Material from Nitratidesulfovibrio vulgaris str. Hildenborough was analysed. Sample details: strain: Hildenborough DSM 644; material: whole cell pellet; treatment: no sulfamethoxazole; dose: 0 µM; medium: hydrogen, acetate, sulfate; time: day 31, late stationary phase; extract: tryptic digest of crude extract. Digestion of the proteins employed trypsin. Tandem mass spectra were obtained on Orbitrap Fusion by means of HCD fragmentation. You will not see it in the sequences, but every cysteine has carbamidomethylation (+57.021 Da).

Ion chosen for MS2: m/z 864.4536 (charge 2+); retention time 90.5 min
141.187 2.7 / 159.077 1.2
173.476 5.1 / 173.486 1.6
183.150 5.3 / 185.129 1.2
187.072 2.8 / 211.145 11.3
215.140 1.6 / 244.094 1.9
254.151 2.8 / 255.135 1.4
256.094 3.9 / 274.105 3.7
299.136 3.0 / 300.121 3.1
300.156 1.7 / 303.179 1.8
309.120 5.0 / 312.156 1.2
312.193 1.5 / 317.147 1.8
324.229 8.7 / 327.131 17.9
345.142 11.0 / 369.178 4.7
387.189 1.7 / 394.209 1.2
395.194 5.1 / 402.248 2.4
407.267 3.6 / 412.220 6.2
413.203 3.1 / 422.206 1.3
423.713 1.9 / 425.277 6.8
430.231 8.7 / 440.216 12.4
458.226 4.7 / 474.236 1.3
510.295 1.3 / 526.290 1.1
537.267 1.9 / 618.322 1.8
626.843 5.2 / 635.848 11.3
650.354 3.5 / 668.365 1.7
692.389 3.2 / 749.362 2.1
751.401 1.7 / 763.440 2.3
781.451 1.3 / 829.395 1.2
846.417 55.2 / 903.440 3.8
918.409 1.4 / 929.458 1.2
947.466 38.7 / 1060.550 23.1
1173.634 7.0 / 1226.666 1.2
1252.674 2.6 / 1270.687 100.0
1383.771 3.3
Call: ADGTLPLLTPMSEVAGR (prob. 0.99)
PTMs: none
Chemical formula: C74H126N20O25S
Calculated mass: 1726.8924 Da
Precursor error: +0.2 ppm
Share of listed intensity explained: 86%
Cleavages seen: 12 of 16
Precursor neutral mass: 1726.893 Da
Order taken from the database: A1-D2, S12-E13, A15-R17
Fragment matches: 159.08 (a2+), 183.15 (internal LP-CO), 187.07 (b2+), 211.15 (internal LP), 215.14 (internal TL), 244.09 (b3+), 256.09 (internal DGT-H2O), 274.11 (internal DGT), 300.16 (internal EVA), 303.18 (y3+), 312.19 (internal TLP), 317.15 (a4+), 324.23 (internal LPL), 327.13 (b4-H2O+), 345.14 (b4+), 387.19 (internal DGTL), 402.25 (y4+), 423.71 (y8++), 425.28 (internal TLPL), 430.23 (a5+), 440.22 (b5-H2O+), 458.23 (b5+), 474.24 (y9++), 537.27 (b6-H2O+), 618.32 (y6+), 626.84 (y12-H2O++), 635.85 (y12++), 650.35 (b7-H2O+), 668.37 (b7+), 692.39 (y13++), 749.36 (y7+), 763.44 (b8-H2O+), 781.45 (b8+), 829.40 (y8-NH3+), 846.42 (y8+), 929.46 (y9-H2O+), 947.47 (y9+), 1060.55 (y10+), 1173.63 (y11+), 1252.67 (y12-H2O+), 1270.69 (y12+), 1383.77 (y13+)